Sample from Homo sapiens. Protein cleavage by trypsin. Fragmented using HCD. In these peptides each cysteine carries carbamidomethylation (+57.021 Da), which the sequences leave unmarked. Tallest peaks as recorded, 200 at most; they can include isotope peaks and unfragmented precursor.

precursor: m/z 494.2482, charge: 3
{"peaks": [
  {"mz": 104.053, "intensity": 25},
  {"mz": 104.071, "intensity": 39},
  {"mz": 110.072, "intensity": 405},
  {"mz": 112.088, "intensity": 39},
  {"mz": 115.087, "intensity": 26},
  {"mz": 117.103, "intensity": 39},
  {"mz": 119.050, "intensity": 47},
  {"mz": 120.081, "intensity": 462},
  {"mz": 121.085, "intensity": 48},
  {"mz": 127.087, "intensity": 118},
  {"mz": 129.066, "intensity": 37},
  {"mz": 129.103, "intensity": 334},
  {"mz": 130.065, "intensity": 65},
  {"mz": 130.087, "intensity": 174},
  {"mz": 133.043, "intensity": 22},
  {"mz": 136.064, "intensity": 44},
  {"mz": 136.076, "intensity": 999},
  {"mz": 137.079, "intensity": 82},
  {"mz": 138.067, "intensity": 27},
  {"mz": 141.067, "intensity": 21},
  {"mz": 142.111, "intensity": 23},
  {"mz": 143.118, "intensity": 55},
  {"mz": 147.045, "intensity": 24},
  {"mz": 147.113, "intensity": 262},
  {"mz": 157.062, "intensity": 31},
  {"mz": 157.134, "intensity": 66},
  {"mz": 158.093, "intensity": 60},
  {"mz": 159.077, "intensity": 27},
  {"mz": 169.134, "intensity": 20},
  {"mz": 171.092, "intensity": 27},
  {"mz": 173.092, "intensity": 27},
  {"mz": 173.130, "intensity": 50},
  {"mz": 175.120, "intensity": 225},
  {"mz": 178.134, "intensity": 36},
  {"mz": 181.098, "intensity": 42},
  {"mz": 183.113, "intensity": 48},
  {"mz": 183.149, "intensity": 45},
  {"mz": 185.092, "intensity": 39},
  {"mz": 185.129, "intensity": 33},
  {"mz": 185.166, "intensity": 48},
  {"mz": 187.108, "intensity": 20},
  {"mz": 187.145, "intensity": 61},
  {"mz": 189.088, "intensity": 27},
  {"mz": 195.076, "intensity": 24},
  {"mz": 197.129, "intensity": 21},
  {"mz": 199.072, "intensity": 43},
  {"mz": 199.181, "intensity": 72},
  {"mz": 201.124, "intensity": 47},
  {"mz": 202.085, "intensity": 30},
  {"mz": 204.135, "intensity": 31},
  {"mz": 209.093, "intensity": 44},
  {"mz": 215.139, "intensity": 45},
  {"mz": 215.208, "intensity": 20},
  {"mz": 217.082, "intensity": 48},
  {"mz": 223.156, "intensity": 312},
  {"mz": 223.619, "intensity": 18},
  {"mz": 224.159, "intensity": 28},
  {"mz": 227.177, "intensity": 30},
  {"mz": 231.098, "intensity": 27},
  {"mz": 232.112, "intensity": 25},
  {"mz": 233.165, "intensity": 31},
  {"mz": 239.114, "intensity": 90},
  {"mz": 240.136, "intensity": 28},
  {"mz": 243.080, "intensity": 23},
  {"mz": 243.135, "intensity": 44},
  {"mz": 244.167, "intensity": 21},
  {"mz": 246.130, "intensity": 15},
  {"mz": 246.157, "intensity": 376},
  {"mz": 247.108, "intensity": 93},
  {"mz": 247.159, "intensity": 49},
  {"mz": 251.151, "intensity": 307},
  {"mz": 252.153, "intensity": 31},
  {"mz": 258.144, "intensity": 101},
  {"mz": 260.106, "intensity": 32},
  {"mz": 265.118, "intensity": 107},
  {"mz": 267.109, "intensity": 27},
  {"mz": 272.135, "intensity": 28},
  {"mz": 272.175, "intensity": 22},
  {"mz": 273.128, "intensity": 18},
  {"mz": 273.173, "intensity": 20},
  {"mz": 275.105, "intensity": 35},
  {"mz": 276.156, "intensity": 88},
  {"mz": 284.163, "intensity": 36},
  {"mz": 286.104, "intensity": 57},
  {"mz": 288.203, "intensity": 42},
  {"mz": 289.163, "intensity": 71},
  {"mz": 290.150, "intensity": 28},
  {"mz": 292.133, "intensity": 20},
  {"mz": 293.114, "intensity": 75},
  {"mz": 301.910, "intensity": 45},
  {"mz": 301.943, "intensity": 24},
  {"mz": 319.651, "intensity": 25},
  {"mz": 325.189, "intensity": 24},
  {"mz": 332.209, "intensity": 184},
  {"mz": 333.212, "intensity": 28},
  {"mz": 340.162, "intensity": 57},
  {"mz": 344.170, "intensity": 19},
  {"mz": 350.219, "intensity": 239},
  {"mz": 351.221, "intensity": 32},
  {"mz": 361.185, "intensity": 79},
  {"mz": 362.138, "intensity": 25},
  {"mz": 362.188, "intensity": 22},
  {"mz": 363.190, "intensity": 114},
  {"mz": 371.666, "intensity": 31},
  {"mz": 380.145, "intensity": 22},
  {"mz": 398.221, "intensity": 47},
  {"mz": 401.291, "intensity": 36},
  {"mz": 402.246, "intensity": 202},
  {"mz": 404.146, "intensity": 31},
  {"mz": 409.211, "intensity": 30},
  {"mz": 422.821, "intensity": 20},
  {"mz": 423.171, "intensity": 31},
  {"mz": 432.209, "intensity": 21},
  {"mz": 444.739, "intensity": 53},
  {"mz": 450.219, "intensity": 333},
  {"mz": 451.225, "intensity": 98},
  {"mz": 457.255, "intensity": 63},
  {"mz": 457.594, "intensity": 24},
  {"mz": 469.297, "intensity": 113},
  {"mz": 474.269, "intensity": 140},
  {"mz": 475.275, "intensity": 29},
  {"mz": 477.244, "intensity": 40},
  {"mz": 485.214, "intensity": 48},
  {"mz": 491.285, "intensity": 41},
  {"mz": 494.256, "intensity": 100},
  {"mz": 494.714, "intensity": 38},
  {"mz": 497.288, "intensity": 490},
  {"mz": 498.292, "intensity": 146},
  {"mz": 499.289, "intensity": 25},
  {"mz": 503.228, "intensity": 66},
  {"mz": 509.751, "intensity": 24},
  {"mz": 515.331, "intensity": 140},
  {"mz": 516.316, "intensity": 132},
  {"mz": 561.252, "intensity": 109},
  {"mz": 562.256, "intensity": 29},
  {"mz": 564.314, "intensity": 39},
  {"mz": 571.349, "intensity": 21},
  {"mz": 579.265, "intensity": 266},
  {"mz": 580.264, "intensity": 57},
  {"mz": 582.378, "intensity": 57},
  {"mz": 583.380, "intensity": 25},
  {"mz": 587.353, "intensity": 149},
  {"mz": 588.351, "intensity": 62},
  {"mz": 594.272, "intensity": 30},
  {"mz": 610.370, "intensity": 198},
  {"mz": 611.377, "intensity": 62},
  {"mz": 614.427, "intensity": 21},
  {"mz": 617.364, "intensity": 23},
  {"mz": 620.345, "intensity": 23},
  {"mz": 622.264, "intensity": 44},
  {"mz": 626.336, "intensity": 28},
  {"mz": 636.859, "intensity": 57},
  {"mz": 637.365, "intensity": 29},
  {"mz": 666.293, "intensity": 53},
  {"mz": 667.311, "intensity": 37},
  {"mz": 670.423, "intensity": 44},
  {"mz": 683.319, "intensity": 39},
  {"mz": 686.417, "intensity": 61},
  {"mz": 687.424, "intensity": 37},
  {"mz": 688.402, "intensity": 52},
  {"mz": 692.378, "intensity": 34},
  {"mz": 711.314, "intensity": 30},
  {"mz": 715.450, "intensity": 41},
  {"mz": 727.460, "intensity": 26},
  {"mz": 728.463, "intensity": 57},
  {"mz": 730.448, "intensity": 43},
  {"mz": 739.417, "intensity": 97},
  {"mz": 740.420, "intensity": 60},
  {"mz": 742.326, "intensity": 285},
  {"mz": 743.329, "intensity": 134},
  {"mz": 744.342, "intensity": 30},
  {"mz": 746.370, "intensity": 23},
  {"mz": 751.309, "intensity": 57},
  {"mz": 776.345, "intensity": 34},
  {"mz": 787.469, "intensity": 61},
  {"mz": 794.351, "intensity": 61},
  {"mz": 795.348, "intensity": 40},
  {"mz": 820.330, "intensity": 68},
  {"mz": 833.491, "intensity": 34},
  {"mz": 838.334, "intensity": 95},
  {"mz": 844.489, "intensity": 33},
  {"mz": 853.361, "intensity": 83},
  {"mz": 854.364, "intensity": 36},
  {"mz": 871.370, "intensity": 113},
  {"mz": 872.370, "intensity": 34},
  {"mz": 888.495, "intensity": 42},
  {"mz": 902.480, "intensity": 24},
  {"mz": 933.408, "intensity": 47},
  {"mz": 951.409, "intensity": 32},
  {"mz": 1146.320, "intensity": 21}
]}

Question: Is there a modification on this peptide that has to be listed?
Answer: None to report.

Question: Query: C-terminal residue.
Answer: Residue: lysine (K).

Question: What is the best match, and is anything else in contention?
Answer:
#1 HIVFLEYESSEK, 99%

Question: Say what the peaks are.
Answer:
Y immonium	136.076
b(4)	497.288
F immonium	120.081
H immonium	110.072
y(1)-H2O	129.103
y(4)	450.219
a(2)	223.156
b(2)	251.151
y(6)	742.326
y(5)	579.265
y(1)	147.113
b(3)	350.219
b(5)	610.370
b(3)-H2O	332.209
y(1)-NH3	130.087
b(4) 13C	498.292
y(6) 13C	743.329
y(3)	363.190
a(4)	469.297
y(7)	871.370
y(5)-H2O	561.252
int. EY-CO	265.118
y(2)-H2O	258.144
y(4) 13C	451.225
b(6)	739.417
y(2)	276.156
y(7)-H2O	853.361
Y immonium 13C	137.079
int. EY	293.114
b(5) 13C	611.377
b(6) 13C	740.420
y(5) 13C	580.264
a(5)	582.378
F immonium 13C	121.085
int. ES	217.082
int. LE-CO	215.139
int. LE	243.135
int. ES-H2O	199.072
y(7)-H2O 13C	854.364
int. EY-H2O	275.105
y(7) 13C	872.370
b(3) 13C	351.221
b(2) 13C	252.153
y(6)++	371.666
y(5)-H2O 13C	562.256
a(2) 13C	224.159
b(3)-H2O 13C	333.212
int. ES-CO	189.088
y(3)-H2O++	173.092
a(5) 13C	583.380
int. YES-H2O	362.138
b(7)	902.480
int. YES	380.145
y(4)-H2O	432.209

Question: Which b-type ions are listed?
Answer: b2, b3, b4, b5, b6 and b7.